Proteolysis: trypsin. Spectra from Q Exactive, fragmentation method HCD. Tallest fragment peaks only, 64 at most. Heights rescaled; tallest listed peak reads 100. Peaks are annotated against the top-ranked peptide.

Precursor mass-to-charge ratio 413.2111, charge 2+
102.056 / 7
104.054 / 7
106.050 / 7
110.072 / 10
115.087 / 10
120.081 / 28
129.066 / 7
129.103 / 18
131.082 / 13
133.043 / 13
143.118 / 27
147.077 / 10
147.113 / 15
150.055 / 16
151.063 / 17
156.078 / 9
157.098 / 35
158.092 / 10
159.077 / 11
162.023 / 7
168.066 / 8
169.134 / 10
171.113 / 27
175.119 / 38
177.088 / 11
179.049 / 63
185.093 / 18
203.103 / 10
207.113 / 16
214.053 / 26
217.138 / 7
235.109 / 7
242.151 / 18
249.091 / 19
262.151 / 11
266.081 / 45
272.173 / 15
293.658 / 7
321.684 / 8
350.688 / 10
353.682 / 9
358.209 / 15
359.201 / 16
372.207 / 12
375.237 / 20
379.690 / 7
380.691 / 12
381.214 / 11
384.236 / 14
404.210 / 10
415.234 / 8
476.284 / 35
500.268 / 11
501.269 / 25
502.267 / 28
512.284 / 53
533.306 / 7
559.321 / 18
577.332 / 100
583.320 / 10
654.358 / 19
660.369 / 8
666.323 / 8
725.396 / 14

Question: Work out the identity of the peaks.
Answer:
175.119,y1
262.151,y2
375.237,y3
476.284,y4
577.332,y5
249.091,b2
158.092,y1-NH3
358.209,y3-NH3
559.321,y5-H2O
660.369,y6-CH4SO
353.682,y6-H2O^2
185.093,b2-CH4SO
381.214,prec-CH4SO^2
404.210,prec-H2O^2
104.054,M immonium

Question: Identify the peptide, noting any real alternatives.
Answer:
1) TM(+15.99)TTLSR (0.99)

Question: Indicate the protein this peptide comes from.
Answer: Tetratricopeptide repeat protein 38 (TTC38L, A0A8V1A0G9, Gallus gallus), residues 92 to 98; the same sequence is also encoded elsewhere (other genes: 1).

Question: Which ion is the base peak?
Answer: m/z 577.332 is due to y5, that is, the last 5 residues (TTLSR), charge 1+.

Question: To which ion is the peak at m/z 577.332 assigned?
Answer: The annotation at m/z 577.332 is y5, which stands for the last 5 residues (TTLSR), charge 1+.